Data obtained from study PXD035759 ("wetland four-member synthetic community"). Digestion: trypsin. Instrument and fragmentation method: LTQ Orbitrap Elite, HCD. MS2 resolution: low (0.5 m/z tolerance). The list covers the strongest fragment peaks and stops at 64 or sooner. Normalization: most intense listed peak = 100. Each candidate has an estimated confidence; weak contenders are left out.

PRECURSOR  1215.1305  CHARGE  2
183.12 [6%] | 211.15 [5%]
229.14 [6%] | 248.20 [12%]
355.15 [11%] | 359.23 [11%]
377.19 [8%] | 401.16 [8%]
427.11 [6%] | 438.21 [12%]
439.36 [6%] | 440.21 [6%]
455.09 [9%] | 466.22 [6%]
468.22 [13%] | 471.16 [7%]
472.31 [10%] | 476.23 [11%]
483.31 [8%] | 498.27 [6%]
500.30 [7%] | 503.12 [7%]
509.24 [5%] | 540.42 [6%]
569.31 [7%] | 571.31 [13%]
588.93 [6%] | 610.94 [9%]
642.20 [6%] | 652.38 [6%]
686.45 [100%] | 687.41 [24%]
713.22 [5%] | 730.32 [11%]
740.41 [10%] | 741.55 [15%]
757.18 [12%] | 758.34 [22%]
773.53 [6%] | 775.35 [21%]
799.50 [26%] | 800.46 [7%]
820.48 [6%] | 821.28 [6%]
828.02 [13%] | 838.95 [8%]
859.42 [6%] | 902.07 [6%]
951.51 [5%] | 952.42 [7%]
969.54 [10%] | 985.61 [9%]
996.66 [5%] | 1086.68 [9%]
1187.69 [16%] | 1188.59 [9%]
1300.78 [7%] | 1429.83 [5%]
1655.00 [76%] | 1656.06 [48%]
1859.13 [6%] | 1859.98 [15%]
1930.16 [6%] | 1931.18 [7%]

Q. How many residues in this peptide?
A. Residues: 23.

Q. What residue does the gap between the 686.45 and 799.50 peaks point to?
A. That is a gap of 113.05, so it matches leucine or isoleucine (L/I) (residue mass 113.08).

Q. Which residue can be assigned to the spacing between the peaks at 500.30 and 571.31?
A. It works out to 71.01, which fits alanine (A) (residue mass 71.04).

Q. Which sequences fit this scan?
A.
1) GNNDVAGFPQELTTSVIPLVETK (confident, 99%)

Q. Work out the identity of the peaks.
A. 248.20 y(2); 377.19 y(3); 476.23 y(4); 686.45 y(6); 799.50 y(7); 985.61 y(9); 1086.68 y(10); 1187.69 y(11); 1300.78 y(12); 1429.83 y(13); 1655.00 y(15); 828.02 y(15)(2+); 1859.13 y(17); 1930.16 y(18); 401.16 b(4); 500.30 b(5); 571.31 b(6); 775.35 b(8); 359.23 y(3)-H2O; 483.31 b(5)-NH3; 758.34 b(8)-NH3; 472.31 a(5); 687.41 y(6) M+1; 800.46 y(7) M+1; 1188.59 y(11) M+1; 1656.06 y(15) M+1; 1931.18 y(18) M+1